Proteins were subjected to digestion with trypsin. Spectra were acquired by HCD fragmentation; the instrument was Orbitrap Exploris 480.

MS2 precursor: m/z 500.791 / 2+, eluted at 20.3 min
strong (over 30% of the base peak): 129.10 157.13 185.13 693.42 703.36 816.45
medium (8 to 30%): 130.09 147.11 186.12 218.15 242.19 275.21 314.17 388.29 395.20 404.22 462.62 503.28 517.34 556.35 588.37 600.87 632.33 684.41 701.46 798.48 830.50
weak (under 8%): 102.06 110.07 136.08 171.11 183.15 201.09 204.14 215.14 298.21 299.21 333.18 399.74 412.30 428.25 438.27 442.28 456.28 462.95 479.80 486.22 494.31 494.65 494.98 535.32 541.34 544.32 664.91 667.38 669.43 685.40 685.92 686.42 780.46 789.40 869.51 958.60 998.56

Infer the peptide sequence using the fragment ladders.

The precursor's neutral mass is 999.567 Da, given m/z 500.791 and charge 2+.

y series, read from the C-terminus, starting from water plus a proton (19.018):
y1 147.11: +128.09 = K
y2 218.15: +71.04 = A
y3 333.18: +115.03 = D
y4 404.22: +71.04 = A
y5 503.28: +99.06 = V
y6 632.33: +129.05 = E
y7 703.36: +71.03 = A
y8 816.45: +113.09 = L/I
MH+ exceeds the last y ion by 184.12, corresponding to a gap that could be A + L/I

The b-ion series, read from the N-terminus, with a start of 1.007 (one proton):
b2 185.13: +184.12 = a gap that could be A + L/I
b3 298.21: +113.08 = L/I

So far the sequence reads <184.12>LAEVADAK, with masses in place of the unread parts. L stands for leucine or isoleucine, which have the same mass.

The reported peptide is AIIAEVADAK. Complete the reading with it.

184.12 = AI (calculated 184.121)
Peptide mass: 999.560 Da (calculated).

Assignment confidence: almost certain, 99%
Fragment annotation: E immonium 102.06, y1-H2O 129.10, y1-NH3 130.09, y1 147.11, a2 157.13, b2 185.13, y2 218.15, b3 298.21, internal IAE 314.17, y3 333.18, y4 404.22, y5 503.28, y6 632.33, y7 703.36, y8 816.45